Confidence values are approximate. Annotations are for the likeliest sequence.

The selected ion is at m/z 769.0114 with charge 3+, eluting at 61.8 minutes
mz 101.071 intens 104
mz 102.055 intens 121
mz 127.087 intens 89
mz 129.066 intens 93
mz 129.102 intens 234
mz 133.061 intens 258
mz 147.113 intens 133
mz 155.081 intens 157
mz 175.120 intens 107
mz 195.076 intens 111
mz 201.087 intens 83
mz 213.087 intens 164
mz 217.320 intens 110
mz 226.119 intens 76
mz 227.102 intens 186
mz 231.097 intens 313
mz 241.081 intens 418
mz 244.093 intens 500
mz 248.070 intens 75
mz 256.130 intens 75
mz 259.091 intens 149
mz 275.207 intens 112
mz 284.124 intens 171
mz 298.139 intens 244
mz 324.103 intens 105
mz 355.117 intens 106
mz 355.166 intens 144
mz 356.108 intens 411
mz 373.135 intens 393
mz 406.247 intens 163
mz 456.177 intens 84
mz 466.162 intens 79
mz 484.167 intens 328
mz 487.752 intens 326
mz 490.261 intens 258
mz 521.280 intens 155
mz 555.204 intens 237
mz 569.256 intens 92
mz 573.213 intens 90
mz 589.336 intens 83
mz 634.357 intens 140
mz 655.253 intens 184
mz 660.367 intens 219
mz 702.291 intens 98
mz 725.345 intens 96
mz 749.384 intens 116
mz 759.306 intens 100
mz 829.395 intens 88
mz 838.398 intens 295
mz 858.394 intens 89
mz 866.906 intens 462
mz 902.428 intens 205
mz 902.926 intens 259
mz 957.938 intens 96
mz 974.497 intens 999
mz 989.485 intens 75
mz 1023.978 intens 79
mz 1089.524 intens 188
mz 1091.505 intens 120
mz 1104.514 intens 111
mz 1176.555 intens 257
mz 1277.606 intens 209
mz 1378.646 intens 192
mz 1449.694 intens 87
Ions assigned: y1 (147.113), y2 (275.207), y3 (406.247), y4 (521.280), y5 (634.357), y6 (749.384), y8 (974.497), y8++ (487.752), y9 (1089.524), y10 (1176.555), y11 (1277.606), y12 (1378.646), y13 (1449.694), y13++ (725.345), y15++ (838.398), y16++ (866.906), y17++ (902.428), y19++ (1023.978), b2 (259.091), b5 (573.213), y1-H2O (129.102), y15-H2O++ (829.395), y16-NH3++ (858.394), y18-NH3++ (957.938), b2-H2O (241.081), b3-H2O (356.108), b4-H2O (484.167), b5-H2O (555.204), a1 (102.055), a2 (231.097), GP-CO internal (127.087), AG internal (129.066), GP internal (155.081), EA internal (201.087), DP internal (213.087), PQ internal (226.119), PE internal (227.102), N[Deamidated]Q internal (244.093), GPE internal (284.124), PEA internal (298.139), EN[Deamidated]Q internal (373.135), PQDLD internal (569.256), Imm-Q (101.071), y17++ iso1 (902.926)
What it could be:
1. EEN[Deamidated]QAGPEATTSDPQDLDMKK 0.80
2. EENQ[Deamidated]AGPEATTSDPQDLDMKK 0.15
Protein: Paralemmin-1 (PALM, O75781)
Organism: Homo sapiens
Neutral mass: 2304.012 Da

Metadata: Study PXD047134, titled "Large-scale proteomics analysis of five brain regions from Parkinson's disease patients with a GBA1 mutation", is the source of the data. Organism of origin: Homo sapiens. Recorded for this sample: material: brain tissue; clinical group: idiopathic Parkinson's disease. Proteolysis: trypsin. Fragmentation: HCD; instrument: Q Exactive HF.